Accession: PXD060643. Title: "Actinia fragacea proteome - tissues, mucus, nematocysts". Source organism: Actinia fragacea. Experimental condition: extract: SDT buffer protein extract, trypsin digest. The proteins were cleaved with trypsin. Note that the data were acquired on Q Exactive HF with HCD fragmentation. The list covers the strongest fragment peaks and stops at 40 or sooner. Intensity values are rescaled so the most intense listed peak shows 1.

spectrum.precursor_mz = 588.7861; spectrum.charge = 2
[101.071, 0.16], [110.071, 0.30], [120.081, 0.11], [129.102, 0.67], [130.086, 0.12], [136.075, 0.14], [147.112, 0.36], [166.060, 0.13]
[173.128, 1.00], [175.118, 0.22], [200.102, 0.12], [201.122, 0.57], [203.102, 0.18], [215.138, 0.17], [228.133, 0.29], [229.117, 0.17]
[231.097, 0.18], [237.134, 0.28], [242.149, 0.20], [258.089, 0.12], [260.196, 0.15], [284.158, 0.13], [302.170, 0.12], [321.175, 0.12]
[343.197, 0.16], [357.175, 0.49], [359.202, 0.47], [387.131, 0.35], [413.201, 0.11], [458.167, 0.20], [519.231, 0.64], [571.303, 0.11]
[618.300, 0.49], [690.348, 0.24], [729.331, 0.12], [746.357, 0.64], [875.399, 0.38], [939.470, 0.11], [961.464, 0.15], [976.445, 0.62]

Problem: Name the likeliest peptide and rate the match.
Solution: SLTEQVC(+57.02)PSR
Confidence: 0.99
Alternative assignments: nothing close

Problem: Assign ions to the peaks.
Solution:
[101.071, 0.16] imm Q, [110.071, 0.30] ?, [120.081, 0.11] ?, [129.102, 0.67] ?, [130.086, 0.12] ?, [136.075, 0.14] ?, [147.112, 0.36] ?, [166.060, 0.13] ?
[173.128, 1.00] a2, [175.118, 0.22] y1, [200.102, 0.12] ?, [201.122, 0.57] b2, [203.102, 0.18] internal TE-CO, [215.138, 0.17] internal LT, [228.133, 0.29] internal QV, [229.117, 0.17] ?
[231.097, 0.18] internal TE, [237.134, 0.28] ?, [242.149, 0.20] ?, [258.089, 0.12] internal C(+57.02)P, [260.196, 0.15] ?, [284.158, 0.13] b3-H2O, [302.170, 0.12] b3, [321.175, 0.12] ?
[343.197, 0.16] ?, [357.175, 0.49] internal EQV, [359.202, 0.47] y3, [387.131, 0.35] ?, [413.201, 0.11] b4-H2O, [458.167, 0.20] ?, [519.231, 0.64] y4, [571.303, 0.11] ?
[618.300, 0.49] y5, [690.348, 0.24] ?, [729.331, 0.12] y6-NH3, [746.357, 0.64] y6, [875.399, 0.38] y7, [939.470, 0.11] ?, [961.464, 0.15] ?, [976.445, 0.62] y8